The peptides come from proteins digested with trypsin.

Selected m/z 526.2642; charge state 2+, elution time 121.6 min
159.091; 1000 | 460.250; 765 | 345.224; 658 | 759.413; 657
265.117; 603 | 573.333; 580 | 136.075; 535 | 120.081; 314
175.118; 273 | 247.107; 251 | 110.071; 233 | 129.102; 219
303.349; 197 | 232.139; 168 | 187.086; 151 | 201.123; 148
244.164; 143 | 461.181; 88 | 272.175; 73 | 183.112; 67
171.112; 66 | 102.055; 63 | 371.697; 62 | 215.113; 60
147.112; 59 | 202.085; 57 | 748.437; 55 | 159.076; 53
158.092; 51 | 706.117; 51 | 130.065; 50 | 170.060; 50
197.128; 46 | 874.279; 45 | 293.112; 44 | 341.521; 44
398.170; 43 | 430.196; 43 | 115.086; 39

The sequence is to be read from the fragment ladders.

The precursor ion at m/z 526.2642 carries charge 2+, so its neutral mass is 1050.514 Da.

y ions, from the C-terminus, starting at water plus a proton (19.018):
y1 175.118: +156.100 = R
y2 232.139: +57.021 = G
y3 345.224: +113.085 = L/I
y4 460.250: +115.026 = D
y5 573.333: +113.083 = L/I
y6 759.413: +186.080 = W
Final y -> MH+: 292.11 = a gap consistent with E + Y

These steps get as far as [gap 292.11]WLDLGR, leaving the gaps open. Each L may be isoleucine.

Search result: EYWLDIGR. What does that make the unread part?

The gap of 292.11 is EY, calculated 292.106.
Peptide mass: 1050.513 Da (calculated).

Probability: 0.99
Peak annotations: y1 175.118, y2 232.139, y3 345.224, y4 460.250, y5 573.333, y6 759.413, b2 293.112, y1-NH3 158.092, y2-NH3 215.113, y6-NH3++ 371.697, b3-H2O 461.181, a1 102.055, a2 265.117, internal-IG 171.112, imm Y 136.075, imm W 159.091